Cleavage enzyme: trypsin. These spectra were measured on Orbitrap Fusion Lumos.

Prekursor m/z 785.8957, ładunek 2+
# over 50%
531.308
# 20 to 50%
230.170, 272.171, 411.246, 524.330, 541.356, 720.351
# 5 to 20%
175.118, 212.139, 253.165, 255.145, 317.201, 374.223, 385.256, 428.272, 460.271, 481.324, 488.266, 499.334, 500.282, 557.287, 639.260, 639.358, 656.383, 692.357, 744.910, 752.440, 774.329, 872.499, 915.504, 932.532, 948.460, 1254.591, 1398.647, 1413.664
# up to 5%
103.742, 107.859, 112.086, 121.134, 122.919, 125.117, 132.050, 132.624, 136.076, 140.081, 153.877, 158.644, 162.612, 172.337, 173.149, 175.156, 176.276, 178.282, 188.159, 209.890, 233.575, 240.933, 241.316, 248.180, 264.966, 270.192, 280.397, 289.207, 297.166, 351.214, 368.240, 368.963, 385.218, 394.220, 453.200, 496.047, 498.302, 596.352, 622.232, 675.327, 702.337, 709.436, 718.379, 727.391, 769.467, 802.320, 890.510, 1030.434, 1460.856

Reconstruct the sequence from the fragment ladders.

Precursor m/z 785.8957, charge 2+, neutral mass 1569.777 Da.

Start at 19.018 (water plus a proton) and follow the y series from the C-terminus:
y1 175.118: +156.100 = R
y2 272.171: +97.053 = P
y3 428.272: +156.101 = R
y4 541.356: +113.084 = L/I
y5 656.383: +115.027 = D
y6 769.467: +113.084 = L/I
y7 932.532: +163.065 = Y
y? 1254.591: +322.059 = a gap, left open
From the last y ion up to MH+: 316.19 = S with the terminal +229.16

b ions read from the N-terminal end; the starting point is a proton (1.007):
b1 317.201: +316.194 = S with the terminal +229.16
b2 374.223: +57.022 = G
b3 488.266: +114.043 = N
b4 639.260: +150.994 = C(+47.98)
b5 802.320: +163.060 = Y
b7 1030.434: +228.114 = maybe D + L/I, or E + V; order not shown

Peptide matched to the spectrum: (+229.16)-SGNC(+47.98)YLDIRPR, computed mass 1569.777 Da. The ladders do not distinguish L from I.

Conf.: fairly high
Annotated peaks: 541.356 y4; 272.171 y2; 524.330 y4-17; 230.170 intact tag; 411.246 y3-17; 639.358 y5-17; 488.266 b3; 915.504 y7-17; 639.260 b4; 752.440 y6-17; 255.145 y2-17; 175.118 y1; 317.201 b1; 374.223 b2; 460.271 a3; 428.272 y3; 774.329 a5; 1254.591 y10; 656.383 y5; 932.532 y7; 622.232 b4-17; 769.467 y6; 385.218 int(DIR); 498.302 int(LDIR); 270.192 int(IR); 289.207 a1; 802.320 b5; 1030.434 b7; 136.076 Imm-Y; 112.086 Imm-R-17